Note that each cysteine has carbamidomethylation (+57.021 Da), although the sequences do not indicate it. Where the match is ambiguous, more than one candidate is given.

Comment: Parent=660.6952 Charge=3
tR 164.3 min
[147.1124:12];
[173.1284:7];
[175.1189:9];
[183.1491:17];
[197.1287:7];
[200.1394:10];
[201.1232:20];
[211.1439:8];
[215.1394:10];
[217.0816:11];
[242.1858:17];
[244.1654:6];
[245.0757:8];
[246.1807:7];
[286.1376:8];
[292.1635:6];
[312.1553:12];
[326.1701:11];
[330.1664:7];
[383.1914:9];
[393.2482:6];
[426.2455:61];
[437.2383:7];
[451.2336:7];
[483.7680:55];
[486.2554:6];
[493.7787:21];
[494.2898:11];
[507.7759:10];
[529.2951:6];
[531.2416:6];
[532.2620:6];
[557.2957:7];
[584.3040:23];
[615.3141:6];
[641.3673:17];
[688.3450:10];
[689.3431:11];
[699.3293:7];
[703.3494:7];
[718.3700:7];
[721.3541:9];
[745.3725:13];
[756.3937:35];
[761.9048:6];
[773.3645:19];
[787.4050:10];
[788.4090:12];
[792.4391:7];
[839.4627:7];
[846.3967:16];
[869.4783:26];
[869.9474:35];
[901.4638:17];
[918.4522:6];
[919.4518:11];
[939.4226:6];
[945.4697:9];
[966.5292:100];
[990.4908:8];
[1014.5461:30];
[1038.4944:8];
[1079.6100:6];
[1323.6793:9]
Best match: LKTDGKEELPLDFTFVK
Probability: 0.99
Molecular formula: C92H146N20O28; Calculated monoisotopic mass: 1979.0615 Da; Share of listed intensity explained: 50%; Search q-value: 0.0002
Ions assigned:
ion	m/z
y1	147.1124
y2	246.1807
y3	393.2482
y3++	197.1287
y5	641.3673
y6	756.3937
y7	869.4783
y8	966.5292
y8++	483.7680
y9	1079.6100
y13++	761.9048
y15++	869.9474
b2	242.1858
b8	901.4638
b8++	451.2336
b9	1014.5461
b9++	507.7759
internal LP-CO	183.1491
internal LP	211.1439
internal TD	217.0816
internal PLD	326.1701
internal PLDFTF	721.3541

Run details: Enzyme used for proteolysis: trypsin. The fragmentation method was HCD, and the measurements were made on Q Exactive.